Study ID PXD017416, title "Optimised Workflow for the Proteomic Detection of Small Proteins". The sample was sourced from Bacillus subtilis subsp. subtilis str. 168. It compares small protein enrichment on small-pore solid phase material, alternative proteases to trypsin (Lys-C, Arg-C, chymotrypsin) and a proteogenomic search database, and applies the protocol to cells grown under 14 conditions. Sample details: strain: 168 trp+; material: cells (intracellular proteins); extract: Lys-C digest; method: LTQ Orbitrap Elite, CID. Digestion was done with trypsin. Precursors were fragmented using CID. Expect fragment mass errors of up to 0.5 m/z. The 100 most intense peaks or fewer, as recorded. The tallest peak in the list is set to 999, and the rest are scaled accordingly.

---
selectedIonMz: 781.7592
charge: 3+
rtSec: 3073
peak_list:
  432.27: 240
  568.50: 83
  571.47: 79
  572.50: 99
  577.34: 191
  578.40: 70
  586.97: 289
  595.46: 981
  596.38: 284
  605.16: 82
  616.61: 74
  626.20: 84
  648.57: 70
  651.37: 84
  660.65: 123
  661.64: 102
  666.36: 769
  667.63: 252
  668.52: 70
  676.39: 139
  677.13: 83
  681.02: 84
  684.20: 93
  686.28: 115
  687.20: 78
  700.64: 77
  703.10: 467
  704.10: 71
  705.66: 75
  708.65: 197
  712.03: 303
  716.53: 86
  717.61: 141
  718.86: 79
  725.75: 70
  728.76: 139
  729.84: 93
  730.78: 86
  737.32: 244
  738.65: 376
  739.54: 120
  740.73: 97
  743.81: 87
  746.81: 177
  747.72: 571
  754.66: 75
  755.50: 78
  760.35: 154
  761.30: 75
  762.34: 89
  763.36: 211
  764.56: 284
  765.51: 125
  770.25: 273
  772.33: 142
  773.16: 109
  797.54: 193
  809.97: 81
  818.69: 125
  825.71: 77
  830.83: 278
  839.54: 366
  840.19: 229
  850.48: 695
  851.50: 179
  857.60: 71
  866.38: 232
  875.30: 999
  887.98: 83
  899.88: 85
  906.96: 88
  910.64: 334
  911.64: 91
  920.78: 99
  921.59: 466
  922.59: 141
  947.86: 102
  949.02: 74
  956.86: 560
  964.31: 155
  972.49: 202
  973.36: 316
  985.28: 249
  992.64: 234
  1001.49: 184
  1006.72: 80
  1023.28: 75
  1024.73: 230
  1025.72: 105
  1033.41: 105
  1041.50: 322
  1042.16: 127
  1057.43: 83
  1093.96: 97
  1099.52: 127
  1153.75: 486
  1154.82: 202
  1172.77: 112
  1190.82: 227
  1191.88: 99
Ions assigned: 432.27 y4; 595.46 y5 +Y; 666.36 y6 +A; 850.48 y8 +AL; 921.59 y9 +A; 992.64 y10 +A; 1190.82 y12 +PT; 660.65 y13++ +E; 717.61 y14++ +N; 973.36 y18++; 797.54 b7; 910.64 b8 +I; 1024.73 b9 +N; 1153.75 b10 +E; 626.20 b11++ +P; 712.03 b13++ +TA; 747.72 b14++ +A; 839.54 b16++ +AL; 875.30 b17++ +A; 956.86 b18++ +Y; 985.28 b19++ +G; 1041.50 b20++ +L; 703.10 b13-H2O++; 738.65 b14-H2O++; 577.34 y5-H2O or b10++; 830.83 y16++ or b16-H2O++; 596.38 y5 isotope; 851.50 y8 isotope; 911.64 b8 isotope; 922.59 y9 isotope; 1025.72 b9 isotope; 1154.82 b10 isotope; 1191.88 y12 isotope
Call: GLEVERIINEPTAAALAYGLDK
Probability correct: 99%
Other candidates: n/a
Modified residues: none
Elemental formula: C104H171N27O34
Calculated monoisotopic mass: 2342.2482 Da
Error: +3.2 ppm
Bond coverage: 14 of 21
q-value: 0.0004
Source protein: Chaperone protein DnaK (dnaK, P17820)
Taxon: Bacillus subtilis
Cleavage: one end was not made by the enzyme
Stretches of unproven order: G1-V4, E5-I7, A15-L16, D21-K22